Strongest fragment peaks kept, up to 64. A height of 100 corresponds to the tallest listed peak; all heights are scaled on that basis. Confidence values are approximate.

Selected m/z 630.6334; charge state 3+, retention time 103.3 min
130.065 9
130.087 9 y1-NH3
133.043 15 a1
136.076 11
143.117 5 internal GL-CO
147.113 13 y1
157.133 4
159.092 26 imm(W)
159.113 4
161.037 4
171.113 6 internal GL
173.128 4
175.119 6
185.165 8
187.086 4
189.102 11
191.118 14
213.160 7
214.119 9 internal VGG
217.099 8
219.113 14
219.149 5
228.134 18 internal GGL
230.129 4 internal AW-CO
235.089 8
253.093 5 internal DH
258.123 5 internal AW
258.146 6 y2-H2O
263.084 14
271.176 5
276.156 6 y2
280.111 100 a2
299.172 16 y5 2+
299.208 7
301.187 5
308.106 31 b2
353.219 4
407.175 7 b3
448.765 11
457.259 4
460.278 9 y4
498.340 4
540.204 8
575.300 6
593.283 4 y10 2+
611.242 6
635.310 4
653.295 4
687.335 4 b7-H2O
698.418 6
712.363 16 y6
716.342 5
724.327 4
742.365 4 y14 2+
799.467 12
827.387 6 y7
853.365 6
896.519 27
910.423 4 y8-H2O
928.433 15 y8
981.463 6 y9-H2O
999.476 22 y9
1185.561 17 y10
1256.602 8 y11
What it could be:
1. C[Carbamidomethyl]FVGGLAWATDDHALEK - favoured, 80%
2. C[Carbamidomethyl]FVGGLAWATDHDALEK - outside chance, 5%
Another sequence also explains some of the peaks.
Precursor neutral mass: 1888.878 Da

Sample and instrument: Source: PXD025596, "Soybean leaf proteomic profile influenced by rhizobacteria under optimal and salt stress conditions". Source species: Glycine max. Sample details: material: leaf; setting: growth chamber, vermiculite; time: 28 days after planting. Proteolysis: trypsin. MS/MS acquired on Q Exactive HF.